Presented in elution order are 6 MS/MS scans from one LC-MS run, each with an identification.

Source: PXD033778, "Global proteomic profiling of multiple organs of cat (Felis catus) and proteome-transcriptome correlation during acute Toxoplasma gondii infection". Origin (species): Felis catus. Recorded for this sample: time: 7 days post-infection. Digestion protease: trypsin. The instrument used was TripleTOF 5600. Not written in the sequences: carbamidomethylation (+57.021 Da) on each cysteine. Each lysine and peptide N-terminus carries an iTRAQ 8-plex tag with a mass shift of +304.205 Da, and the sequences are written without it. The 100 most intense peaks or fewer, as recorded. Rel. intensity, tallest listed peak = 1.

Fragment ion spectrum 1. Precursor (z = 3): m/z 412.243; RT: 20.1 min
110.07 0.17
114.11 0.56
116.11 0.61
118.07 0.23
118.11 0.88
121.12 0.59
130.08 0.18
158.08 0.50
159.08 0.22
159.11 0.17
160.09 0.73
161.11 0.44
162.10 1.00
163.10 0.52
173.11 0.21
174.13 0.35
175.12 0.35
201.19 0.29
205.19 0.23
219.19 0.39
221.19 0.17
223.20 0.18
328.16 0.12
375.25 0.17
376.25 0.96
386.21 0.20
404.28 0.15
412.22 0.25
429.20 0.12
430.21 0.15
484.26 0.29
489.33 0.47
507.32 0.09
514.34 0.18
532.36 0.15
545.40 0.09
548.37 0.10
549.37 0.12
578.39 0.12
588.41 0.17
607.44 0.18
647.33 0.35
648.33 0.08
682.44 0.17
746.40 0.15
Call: AIVYATHR (near certain, 98%)
Modified residues: only the fixed ones
Bond coverage: 5 of 7
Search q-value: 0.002
Fragment annotation:
| m/z | ion |
|---|---|
| 175.12 | y1 |
| 484.26 | y4 |
| 647.33 | y5 |
| 746.40 | y6 |
| 376.25 | b1 |
| 489.33 | b2 |
| 588.41 | b3 |
| 110.07 | immonium H |
| 114.11 | reporter ion |
| 116.11 | reporter ion |
| 118.11 | reporter ion |
| 121.12 | reporter ion |

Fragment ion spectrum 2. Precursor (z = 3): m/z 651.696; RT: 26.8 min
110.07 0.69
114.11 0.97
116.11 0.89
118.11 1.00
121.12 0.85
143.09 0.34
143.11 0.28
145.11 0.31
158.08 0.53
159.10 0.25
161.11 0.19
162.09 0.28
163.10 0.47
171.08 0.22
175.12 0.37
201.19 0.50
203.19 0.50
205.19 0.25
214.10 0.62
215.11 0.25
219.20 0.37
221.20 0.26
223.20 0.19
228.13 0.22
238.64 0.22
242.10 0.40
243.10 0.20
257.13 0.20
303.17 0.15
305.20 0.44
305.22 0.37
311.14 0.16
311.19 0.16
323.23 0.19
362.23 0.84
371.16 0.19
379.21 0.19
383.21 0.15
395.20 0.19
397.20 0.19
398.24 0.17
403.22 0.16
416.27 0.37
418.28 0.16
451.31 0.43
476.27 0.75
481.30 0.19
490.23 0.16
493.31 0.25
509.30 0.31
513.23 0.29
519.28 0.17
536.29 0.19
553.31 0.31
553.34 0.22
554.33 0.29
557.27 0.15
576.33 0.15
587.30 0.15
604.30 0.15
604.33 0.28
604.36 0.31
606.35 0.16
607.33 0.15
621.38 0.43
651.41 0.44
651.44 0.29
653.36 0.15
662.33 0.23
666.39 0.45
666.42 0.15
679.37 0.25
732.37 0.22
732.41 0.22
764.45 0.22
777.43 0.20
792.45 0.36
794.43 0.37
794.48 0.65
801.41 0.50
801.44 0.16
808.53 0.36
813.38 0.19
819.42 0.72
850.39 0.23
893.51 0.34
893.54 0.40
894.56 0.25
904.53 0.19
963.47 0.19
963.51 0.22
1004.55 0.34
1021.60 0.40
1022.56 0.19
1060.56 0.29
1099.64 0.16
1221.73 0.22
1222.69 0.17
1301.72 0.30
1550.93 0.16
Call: GNQQSLQVQLHQLR (near certain, 99%)
Modified residues: only the fixed ones
Bond coverage: 11 of 13
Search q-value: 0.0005
Fragment annotation:
| m/z | ion |
|---|---|
| 175.12 | y1 |
| 416.27 | y3 |
| 666.39 | y5 |
| 794.48 | y6 |
| 893.54 | y7 |
| 1021.60 | y8 |
| 1221.73 | y10 |
| 362.23 | b1 |
| 476.27 | b2 |
| 604.33 | b3 |
| 732.41 | b4 |
| 819.42 | b5 |
| 1060.56 | b7 |
| 536.29 | y4-NH3 |
| 777.43 | y6-NH3 |
| 1004.55 | y8-NH3 |
| 587.30 | b3-NH3 |
| 801.41 | b5-H2O |
| 576.33 | a3 |
| 110.07 | immonium H |
| 114.11 | reporter ion |
| 116.11 | reporter ion |
| 118.11 | reporter ion |
| 121.12 | reporter ion |

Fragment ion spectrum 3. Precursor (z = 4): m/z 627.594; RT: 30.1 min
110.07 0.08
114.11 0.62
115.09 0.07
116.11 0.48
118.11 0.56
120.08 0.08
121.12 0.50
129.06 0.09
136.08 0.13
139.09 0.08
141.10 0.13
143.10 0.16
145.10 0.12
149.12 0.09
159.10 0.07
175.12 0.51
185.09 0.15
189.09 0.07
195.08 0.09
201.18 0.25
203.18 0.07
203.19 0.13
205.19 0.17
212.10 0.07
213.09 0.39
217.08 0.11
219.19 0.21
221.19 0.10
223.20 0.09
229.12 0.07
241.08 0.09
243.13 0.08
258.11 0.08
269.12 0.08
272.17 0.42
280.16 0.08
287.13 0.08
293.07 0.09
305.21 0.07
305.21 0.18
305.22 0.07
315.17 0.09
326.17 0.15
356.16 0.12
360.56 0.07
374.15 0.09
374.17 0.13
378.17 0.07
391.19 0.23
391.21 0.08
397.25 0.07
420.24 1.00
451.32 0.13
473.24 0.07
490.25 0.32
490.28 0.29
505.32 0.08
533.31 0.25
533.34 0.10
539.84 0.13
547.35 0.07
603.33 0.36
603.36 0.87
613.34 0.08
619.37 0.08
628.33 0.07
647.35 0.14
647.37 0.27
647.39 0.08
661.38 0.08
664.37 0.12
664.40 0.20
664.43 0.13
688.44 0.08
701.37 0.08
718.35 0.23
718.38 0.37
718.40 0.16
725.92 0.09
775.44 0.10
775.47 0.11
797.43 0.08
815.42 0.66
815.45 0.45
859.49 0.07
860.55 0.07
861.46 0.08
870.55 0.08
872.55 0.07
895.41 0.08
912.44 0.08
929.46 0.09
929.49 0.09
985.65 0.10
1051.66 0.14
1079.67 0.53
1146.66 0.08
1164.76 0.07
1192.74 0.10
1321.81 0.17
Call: DINKLEEQNPDIVSER (near certain, 99%)
Modified residues: only the fixed ones
Bond coverage: 13 of 15
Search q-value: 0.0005
Fragment annotation:
| m/z | ion |
|---|---|
| 175.12 | y1 |
| 391.19 | y3 |
| 490.25 | y4 |
| 603.36 | y5 |
| 718.38 | y6 |
| 815.42 | y7 |
| 929.46 | y8 |
| 420.24 | b1 |
| 647.37 | b3 |
| 1079.67 | b4 |
| 1192.74 | b5 |
| 1321.81 | b6 |
| 725.92 | b7++ |
| 287.13 | y2-NH3 |
| 374.17 | y3-NH3 |
| 473.24 | y4-NH3 |
| 912.44 | y8-NH3 |
| 505.32 | a2 |
| 619.37 | a3 |
| 1164.76 | a5 |
| 326.17 | internal-PDI |
| 305.21 | intact tag |
| 114.11 | reporter ion |
| 116.11 | reporter ion |
| 118.11 | reporter ion |
| 121.12 | reporter ion |

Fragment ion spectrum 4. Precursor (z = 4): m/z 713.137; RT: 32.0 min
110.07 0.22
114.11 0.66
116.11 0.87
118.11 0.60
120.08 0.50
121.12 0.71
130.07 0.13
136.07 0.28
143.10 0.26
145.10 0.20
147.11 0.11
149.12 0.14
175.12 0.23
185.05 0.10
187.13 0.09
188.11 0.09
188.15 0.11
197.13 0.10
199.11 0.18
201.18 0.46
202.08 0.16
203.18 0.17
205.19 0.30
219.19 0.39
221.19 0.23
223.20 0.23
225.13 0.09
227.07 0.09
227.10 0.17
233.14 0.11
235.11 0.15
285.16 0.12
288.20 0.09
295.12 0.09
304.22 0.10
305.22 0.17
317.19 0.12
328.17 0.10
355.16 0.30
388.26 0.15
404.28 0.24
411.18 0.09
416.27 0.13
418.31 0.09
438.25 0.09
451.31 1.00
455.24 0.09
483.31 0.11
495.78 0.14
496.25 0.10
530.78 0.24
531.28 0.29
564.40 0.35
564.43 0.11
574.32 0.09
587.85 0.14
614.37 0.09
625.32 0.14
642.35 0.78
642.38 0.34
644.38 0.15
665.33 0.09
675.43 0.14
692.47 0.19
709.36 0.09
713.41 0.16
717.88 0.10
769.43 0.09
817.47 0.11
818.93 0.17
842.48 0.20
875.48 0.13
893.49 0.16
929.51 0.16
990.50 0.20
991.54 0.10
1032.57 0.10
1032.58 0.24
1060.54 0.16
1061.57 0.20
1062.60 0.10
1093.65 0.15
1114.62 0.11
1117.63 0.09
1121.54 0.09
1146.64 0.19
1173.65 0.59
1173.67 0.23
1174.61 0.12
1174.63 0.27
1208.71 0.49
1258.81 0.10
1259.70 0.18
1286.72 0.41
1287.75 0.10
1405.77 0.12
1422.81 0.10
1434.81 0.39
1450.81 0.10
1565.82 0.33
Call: VKEENPEMAVNASSIPEQIR (near certain, 99%)
Modified residues: only the fixed ones
Bond coverage: 11 of 19
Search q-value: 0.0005
Fragment annotation:
| m/z | ion |
|---|---|
| 175.12 | y1 |
| 288.20 | y2 |
| 416.27 | y3 |
| 642.35 | y5 |
| 842.48 | y7 |
| 929.51 | y8 |
| 404.28 | b1 |
| 483.31 | b3++ |
| 1208.71 | b5 |
| 1434.81 | b7 |
| 1565.82 | b8 |
| 625.32 | y5-NH3 |
| 1287.75 | b6-H2O |
| 644.38 | b6-H2O++ |
| 305.22 | intact tag |
| 114.11 | reporter ion |
| 116.11 | reporter ion |
| 118.11 | reporter ion |
| 121.12 | reporter ion |

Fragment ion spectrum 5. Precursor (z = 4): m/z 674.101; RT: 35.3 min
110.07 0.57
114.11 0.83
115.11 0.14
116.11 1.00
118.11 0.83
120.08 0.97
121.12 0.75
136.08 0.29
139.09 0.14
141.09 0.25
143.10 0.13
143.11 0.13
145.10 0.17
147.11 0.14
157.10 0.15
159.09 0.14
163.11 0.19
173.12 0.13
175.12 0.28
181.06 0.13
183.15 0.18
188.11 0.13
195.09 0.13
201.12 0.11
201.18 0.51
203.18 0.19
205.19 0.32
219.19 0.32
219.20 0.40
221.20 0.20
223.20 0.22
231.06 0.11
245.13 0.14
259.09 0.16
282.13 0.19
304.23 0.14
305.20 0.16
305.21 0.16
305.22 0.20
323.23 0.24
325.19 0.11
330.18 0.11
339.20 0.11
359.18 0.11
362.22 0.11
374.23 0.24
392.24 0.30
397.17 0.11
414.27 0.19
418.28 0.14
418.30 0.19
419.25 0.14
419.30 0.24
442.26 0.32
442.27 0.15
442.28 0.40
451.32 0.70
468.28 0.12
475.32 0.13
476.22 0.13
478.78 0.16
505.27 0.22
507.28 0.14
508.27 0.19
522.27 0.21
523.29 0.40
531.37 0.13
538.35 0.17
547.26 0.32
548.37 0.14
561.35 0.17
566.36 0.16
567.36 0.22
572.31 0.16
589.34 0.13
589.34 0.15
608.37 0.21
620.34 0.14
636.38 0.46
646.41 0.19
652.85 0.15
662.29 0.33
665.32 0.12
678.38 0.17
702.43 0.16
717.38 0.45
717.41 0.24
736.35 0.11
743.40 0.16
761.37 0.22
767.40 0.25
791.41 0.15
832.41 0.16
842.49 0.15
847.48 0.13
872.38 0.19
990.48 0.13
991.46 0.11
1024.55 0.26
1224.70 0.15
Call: SMIMFGSQENKDPLSASSR (very likely, 90%)
Modified residues: only the fixed ones
Bond coverage: 8 of 18
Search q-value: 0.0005
Fragment annotation:
| m/z | ion |
|---|---|
| 175.12 | y1 |
| 620.34 | y6 |
| 717.38 | y7 |
| 832.41 | y8 |
| 392.24 | b1 |
| 523.29 | b2 |
| 636.38 | b3 |
| 767.40 | b4 |
| 505.27 | b2-H2O |
| 608.37 | a3 |
| 305.21 | intact tag |
| 114.11 | reporter ion |
| 115.11 | reporter ion |
| 116.11 | reporter ion |
| 118.11 | reporter ion |
| 121.12 | reporter ion |

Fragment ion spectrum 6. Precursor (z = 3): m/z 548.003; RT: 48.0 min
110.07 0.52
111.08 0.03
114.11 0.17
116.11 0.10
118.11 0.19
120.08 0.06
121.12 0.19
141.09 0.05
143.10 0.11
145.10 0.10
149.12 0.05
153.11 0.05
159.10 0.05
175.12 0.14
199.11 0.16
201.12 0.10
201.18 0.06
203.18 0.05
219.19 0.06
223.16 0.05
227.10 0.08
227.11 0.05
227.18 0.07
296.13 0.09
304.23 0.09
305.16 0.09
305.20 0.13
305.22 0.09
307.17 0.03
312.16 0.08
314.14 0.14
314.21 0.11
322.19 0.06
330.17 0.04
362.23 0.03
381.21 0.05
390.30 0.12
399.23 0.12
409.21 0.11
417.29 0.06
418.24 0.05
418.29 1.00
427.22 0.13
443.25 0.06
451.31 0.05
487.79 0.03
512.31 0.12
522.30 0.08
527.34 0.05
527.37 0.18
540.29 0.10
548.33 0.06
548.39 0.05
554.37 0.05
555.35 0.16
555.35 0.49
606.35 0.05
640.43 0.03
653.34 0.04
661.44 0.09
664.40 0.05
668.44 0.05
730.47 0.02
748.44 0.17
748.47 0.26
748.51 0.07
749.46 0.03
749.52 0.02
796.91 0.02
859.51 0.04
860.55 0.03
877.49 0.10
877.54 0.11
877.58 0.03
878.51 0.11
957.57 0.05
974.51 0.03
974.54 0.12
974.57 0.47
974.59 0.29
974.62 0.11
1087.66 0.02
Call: IHIPESLLIFR (near certain, 99%)
Modified residues: only the fixed ones
Bond coverage: 7 of 10
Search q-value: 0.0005
Fragment annotation:
| m/z | ion |
|---|---|
| 175.12 | y1 |
| 322.19 | y2 |
| 661.44 | y5 |
| 748.47 | y6 |
| 974.57 | y8 |
| 487.79 | y8++ |
| 1087.66 | y9 |
| 418.29 | b1 |
| 555.35 | b2 |
| 668.44 | b3 |
| 305.16 | y2-NH3 |
| 418.24 | y3-NH3 |
| 730.47 | y6-H2O |
| 859.51 | y7-H2O |
| 390.30 | a1 |
| 527.37 | a2 |
| 640.43 | a3 |
| 201.12 | internal-SL |
| 227.18 | internal-LL |
| 443.25 | internal-ESLL |
| 110.07 | immonium H |
| 114.11 | reporter ion |
| 116.11 | reporter ion |
| 118.11 | reporter ion |
| 121.12 | reporter ion |
| 111.08 | immonium H isotope |